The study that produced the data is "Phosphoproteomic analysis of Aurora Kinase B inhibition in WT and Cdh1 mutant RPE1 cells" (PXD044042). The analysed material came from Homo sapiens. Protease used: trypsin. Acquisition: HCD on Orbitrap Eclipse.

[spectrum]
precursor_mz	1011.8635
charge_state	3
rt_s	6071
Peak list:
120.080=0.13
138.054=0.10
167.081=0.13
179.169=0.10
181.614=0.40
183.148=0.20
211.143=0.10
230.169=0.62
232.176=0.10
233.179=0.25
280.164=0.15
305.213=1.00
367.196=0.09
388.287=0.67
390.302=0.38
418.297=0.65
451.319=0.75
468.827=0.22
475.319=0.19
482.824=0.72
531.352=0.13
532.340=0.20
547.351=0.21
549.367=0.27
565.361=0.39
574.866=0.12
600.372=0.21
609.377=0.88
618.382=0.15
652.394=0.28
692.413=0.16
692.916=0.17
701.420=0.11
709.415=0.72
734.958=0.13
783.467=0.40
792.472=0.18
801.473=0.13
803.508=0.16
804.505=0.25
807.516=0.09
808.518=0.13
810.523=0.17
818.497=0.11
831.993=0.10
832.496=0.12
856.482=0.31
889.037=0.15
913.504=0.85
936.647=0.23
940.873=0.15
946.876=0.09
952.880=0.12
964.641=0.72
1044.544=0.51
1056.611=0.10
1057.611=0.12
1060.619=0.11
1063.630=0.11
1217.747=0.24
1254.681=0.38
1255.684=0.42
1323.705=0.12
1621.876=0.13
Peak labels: 305.213 = cleaved tag, 609.377 = b(7)-H3PO4++, 913.504 = y(6)+, 451.319 = y(1)+, 482.824 = b(4)++, 709.415 = y(4)+, 964.641 = b(4)+, 418.297 = b(1)+, 1044.544 = y(7)+, 1255.684 = y(9)+ M+1, 565.361 = y(2)+, 390.302 = a(1)+, 1254.681 = y(9)+, 856.482 = y(5)+, 652.394 = y(3)+, 1217.747 = b(7)-H3PO4+, 936.647 = a(4)+, 547.351 = y(2)-H2O+, 183.148 = internal PL-CO, 532.340 = b(3)+, 475.319 = b(2)+, 531.352 = b(5)++, 120.080 = imm(F), 1323.705 = y(10)-H3PO4+, 574.866 = b(6)++, 701.420 = b(9)-H3PO4++, 211.143 = internal PL
Peptide: (tmtpro)-LGGK(tmtpro)PSS(ph)PSLS(ph)PLMGFGSNK(tmtpro) (0.90); alternatively (tmtpro)-LGGK(tmtpro)PSSPS(ph)LS(ph)PLMGFGSNK(tmtpro) (0.05)
Monoisotopic mass: 3032.5629 Da; Protein match: Partitioning defective 3 homolog B (PARD3B, Q8TEW8); Location: 358-377; Observed mass: 3032.569 Da; Order not shown by the fragments: S7-S11, P12-L13